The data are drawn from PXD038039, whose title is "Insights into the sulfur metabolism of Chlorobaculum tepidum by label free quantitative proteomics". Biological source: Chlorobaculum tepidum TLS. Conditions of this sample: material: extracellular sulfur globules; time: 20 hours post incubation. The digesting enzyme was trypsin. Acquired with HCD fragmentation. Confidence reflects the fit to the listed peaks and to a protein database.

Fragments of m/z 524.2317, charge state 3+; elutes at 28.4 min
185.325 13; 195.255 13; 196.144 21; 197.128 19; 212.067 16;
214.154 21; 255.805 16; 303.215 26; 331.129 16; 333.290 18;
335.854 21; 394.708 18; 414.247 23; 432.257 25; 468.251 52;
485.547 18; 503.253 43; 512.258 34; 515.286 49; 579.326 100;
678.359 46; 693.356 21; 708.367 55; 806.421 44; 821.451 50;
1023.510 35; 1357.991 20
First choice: GNDNM(ox)SDLEFERK
Assignment confidence: confident, 99%
PTMs: oxidation on M5; Calculated mass: 1569.6729 Da; Intensity explained: 47%; Bonds covered: 6 of 12; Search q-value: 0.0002; Source protein: Glutamate synthase [NADPH] large chain (gltB, Q8KFC6); Protein positions: 158-170; Precursor neutral mass: 1569.673 Da; Stretches of unproven order: G1-M5, S6-D7, R12-K13
Assigned peaks:
- 579.326: y4
- 708.367: y5
- 821.451: y6
- 503.253: y8-18^2
- 1023.510: y8
- 512.258: y8^2
- 303.215: y2
- 432.257: y3
- 414.247: y3-18